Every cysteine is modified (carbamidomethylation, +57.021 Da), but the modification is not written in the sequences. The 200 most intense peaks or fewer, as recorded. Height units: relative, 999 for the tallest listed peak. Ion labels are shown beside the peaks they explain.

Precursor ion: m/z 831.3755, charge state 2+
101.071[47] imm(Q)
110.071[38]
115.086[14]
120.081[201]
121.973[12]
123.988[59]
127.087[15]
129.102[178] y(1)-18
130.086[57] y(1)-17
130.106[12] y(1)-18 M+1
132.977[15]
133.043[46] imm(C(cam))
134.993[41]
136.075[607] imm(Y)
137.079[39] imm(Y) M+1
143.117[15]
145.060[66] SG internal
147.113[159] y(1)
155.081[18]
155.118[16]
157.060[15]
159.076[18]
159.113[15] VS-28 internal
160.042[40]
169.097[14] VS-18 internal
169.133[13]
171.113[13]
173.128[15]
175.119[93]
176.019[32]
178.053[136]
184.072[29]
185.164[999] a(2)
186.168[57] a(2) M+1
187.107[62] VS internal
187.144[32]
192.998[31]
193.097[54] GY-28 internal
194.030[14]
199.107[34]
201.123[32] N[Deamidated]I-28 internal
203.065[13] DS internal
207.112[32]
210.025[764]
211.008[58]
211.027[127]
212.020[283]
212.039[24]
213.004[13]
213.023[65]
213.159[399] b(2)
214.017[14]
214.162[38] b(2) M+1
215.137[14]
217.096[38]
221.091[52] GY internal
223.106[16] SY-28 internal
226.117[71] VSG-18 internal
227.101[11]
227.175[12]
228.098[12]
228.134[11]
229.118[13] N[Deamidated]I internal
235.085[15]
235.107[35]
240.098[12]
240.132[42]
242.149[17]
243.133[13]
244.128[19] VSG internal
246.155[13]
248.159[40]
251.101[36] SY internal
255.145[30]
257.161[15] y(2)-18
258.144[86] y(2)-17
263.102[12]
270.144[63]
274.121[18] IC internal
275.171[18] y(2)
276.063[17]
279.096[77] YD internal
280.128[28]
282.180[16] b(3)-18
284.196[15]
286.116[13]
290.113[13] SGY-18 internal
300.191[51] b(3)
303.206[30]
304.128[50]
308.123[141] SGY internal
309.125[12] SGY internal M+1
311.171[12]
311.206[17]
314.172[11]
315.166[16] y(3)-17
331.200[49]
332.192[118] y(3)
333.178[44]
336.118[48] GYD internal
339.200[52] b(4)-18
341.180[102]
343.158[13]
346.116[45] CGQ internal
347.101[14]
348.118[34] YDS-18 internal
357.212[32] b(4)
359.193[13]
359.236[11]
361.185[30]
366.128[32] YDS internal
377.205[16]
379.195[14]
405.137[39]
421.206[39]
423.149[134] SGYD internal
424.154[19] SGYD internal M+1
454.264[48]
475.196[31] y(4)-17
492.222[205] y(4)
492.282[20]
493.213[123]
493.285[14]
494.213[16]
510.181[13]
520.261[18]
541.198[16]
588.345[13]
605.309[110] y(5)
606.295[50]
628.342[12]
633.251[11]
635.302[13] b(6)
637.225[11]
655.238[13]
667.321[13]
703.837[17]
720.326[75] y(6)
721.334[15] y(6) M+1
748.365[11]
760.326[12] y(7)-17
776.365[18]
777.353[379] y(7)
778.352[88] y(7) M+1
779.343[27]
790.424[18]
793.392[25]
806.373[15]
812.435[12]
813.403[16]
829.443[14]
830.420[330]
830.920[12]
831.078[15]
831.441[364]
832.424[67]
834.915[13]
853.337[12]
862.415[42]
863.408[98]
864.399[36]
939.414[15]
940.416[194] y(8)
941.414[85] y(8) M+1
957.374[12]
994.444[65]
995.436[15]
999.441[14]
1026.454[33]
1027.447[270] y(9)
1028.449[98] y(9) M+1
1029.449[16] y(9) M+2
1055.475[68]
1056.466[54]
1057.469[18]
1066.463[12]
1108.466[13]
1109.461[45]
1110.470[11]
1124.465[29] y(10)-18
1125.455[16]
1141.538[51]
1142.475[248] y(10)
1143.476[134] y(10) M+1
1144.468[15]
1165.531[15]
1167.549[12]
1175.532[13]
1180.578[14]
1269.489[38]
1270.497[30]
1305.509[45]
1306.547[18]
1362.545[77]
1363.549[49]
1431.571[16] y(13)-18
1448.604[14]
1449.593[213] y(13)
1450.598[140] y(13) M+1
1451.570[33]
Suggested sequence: LVSGYDSYGN[Deamidated]ICGQK - 0.98
Mods: deamidation on N10 | Mass error: -2.3 ppm | Intensity explained: 53% | Source protein: Choline transporter-like protein 1 (SLC44A1, Q8WWI5) | Residues: 58-72 | Protein's organism: Homo sapiens | Measured neutral mass: 1660.736 Da | Order taken from the database: L1-V2

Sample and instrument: Sample from Homo sapiens. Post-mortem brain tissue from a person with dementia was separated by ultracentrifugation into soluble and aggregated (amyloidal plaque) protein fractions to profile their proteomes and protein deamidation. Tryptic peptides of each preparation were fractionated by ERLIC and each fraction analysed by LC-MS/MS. Recorded for this sample: run type: fraction series; material: post-mortem brain tissue; clinical group: dementia; fraction: ERLIC fraction 06. The proteins had been digested by trypsin. Fragmented by HCD.